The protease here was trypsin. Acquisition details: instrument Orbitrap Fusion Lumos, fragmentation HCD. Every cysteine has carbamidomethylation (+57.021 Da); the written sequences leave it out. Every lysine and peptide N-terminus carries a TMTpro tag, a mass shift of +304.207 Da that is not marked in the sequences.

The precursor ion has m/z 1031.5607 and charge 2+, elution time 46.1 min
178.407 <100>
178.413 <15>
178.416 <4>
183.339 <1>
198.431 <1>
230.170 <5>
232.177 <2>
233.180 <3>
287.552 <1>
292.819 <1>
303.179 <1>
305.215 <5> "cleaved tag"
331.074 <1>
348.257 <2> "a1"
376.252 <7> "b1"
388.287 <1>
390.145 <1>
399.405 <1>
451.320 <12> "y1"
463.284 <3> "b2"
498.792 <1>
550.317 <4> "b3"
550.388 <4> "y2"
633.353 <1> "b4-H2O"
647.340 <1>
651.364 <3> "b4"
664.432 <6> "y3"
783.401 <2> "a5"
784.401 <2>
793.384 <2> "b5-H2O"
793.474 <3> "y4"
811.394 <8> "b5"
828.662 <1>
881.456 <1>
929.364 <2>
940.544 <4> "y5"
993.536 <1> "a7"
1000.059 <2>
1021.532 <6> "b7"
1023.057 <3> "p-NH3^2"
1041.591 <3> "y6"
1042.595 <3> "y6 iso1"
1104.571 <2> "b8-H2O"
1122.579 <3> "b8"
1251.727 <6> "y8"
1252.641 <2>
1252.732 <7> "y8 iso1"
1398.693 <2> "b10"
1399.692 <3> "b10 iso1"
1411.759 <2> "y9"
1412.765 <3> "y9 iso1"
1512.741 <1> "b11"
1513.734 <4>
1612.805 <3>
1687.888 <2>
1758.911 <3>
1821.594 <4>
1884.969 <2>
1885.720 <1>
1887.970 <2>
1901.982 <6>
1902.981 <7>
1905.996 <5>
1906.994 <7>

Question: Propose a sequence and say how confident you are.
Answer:
1. ASSTCPLTFENVK, probability 99%

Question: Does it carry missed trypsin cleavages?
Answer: Zero.

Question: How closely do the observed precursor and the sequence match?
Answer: The deviation from the calculated m/z of 1031.5604 is +0.3 ppm.